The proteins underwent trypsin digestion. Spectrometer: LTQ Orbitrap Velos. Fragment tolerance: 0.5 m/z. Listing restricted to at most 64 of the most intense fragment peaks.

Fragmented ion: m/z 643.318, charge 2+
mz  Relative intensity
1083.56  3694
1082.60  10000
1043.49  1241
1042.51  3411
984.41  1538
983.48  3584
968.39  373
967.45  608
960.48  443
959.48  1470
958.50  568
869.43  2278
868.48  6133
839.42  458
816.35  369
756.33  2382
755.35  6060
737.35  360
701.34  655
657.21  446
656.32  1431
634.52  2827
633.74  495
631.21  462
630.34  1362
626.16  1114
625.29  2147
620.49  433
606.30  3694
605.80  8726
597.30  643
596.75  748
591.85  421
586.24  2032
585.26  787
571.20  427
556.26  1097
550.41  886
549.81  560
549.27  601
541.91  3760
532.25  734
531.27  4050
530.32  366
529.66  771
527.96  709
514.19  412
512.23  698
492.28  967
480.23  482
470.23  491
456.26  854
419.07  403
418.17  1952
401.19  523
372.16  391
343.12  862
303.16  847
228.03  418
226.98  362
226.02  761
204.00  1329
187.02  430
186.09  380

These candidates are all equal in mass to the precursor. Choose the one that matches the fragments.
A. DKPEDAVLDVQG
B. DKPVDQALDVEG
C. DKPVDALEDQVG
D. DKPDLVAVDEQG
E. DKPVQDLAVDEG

Best fit: A
Matches (b and y ions) = 19 for A, 5 for B, 10 for C, 7 for D and 4 for E.

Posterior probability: 99%
Fragment annotation: 1082.60 b10, 605.80 b11²⁺, 868.48 b8, 755.35 b7, 531.27 y5, 541.91 b10²⁺, 1083.56 b10 M+1, 983.48 b9, 1042.51 y10, 634.52 p-H2O²⁺, 756.33 b7 M+1, 869.43 b8 M+1, 418.17 y4, 984.41 b9 M+1, 656.32 b6, 630.34 y6, 204.00 y2, 1043.49 y10 M+1, 492.28 b9²⁺, 303.16 y3, 585.26 b5, 532.25 y5 M+1, 701.34 y7, 401.19 y4-NH3, 470.23 b4, 631.21 y6 M+1, 657.21 b6 M+1, 187.02 y2-NH3, 514.19 y5-NH3, 419.07 y4 M+1, 186.09 y2-H2O, 816.35 y8, 737.35 b7-H2O